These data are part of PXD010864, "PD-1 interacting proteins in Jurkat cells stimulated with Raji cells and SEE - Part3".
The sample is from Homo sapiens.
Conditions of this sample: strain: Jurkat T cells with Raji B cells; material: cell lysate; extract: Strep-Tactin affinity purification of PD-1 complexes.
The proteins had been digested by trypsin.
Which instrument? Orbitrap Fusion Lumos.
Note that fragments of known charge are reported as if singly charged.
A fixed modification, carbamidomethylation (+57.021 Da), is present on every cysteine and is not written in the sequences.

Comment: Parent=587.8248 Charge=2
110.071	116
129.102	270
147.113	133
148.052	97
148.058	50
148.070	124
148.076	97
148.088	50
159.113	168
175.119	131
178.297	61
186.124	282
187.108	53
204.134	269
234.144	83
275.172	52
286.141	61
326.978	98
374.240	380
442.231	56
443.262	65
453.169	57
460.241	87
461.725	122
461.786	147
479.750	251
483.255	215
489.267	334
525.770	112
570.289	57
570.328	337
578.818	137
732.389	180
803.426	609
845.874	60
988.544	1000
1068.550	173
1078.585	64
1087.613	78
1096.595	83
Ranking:
1. SVGKASEQLAGK: confident
Mods: none | Chemical formula: C49H87N15O18 | Calculated monoisotopic mass: 1173.6354 Da | Mass error: -0.3 ppm | Intensity explained: 49% | Cleavages seen: 7 of 11 | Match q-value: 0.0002 | Protein match: Arginase-1 (ARG1, P05089) | Position in protein: 72-83 | Taxon: Homo sapiens | Precursor neutral mass: 1173.635 Da
Ions assigned:
  147.113 y1
  204.134 y2
  275.172 y3
  732.389 y7
  803.426 y8
  988.544 y10
  1087.613 y11
  187.108 b2
  443.262 b5
  129.102 y1-H2O
  186.124 y2-H2O
  442.231 b9-NH3++
  159.113 a2
  578.818 p-H2O++